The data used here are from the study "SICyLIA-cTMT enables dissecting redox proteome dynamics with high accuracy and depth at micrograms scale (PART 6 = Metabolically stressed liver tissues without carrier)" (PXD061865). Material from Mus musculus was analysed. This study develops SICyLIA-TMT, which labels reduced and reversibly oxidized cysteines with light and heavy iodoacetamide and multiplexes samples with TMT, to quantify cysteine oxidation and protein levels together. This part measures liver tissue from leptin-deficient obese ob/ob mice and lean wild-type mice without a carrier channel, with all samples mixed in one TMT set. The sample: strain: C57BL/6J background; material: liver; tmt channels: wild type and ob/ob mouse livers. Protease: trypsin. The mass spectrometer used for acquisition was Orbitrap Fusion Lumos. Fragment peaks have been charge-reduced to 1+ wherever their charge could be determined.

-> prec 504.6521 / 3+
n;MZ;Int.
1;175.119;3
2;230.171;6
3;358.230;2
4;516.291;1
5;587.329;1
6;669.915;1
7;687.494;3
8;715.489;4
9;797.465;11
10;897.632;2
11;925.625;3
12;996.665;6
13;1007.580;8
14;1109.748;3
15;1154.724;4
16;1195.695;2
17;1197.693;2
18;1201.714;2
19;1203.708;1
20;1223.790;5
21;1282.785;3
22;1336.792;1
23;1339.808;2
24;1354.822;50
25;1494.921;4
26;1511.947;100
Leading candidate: [+229.1629]-QK[+229.1629]PLALNNR (prob. 0.99)
Calculated mass: 1510.9349 Da; Cleavages seen: 7 of 8; Protein match: Stimulated by retinoic acid gene 6 protein-like (Stra6l, Q9DBN1); Location: 461-469; Residues the ladder does not order: P3-L4
Peaks accounted for:
175.119	y1+
516.291	y4+
587.329	y5+
797.465	y7+
1154.724	y8+
358.230	b1+
715.489	b2+
925.625	b4+
996.665	b5+
1109.748	b6+
1223.790	b7+
687.494	a2+
897.632	a4+
1511.947	precursor+
230.171	tag ion